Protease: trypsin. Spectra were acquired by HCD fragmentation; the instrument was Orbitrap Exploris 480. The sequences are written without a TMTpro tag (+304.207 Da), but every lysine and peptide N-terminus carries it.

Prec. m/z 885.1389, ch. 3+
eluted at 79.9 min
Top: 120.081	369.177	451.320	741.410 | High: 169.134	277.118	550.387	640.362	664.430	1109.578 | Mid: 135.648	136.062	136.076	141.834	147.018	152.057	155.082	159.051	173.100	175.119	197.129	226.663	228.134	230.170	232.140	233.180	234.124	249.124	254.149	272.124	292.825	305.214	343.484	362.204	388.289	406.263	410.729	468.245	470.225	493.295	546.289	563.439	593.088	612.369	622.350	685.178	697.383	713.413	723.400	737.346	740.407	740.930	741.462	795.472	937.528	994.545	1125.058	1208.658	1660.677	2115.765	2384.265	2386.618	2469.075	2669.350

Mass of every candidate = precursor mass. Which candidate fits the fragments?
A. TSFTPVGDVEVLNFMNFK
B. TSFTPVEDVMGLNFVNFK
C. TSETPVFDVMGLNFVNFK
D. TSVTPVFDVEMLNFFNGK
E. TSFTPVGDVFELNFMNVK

The answer is E, TSFTPVGDVFELNFMNVK. Ion types: b and y; matched: 10 for A, 6 for B, 3 for C, 3 for D and 13 for E.

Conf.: high
What each peak is:
mz,ion
741.41,b(4)
451.32,y(1)
120.08,immonium F
369.18,internal PVGD
1109.58,b(8)
664.43,y(3)
169.13,internal PV-CO
640.36,b(3)
550.39,y(2)
277.12,internal FE
723.40,y(9)++
795.47,y(4)
305.21,intact tag
937.53,b(6)
197.13,internal PV
493.30,b(2)
249.12,internal FT
272.12,internal VGD
254.15,internal PVG
1208.66,b(9)
228.13,internal LN
468.25,internal PVGDV
406.26,b(1)
612.37,a(3)
994.55,b(7)
713.41,a(4)
622.35,b(3)-H2O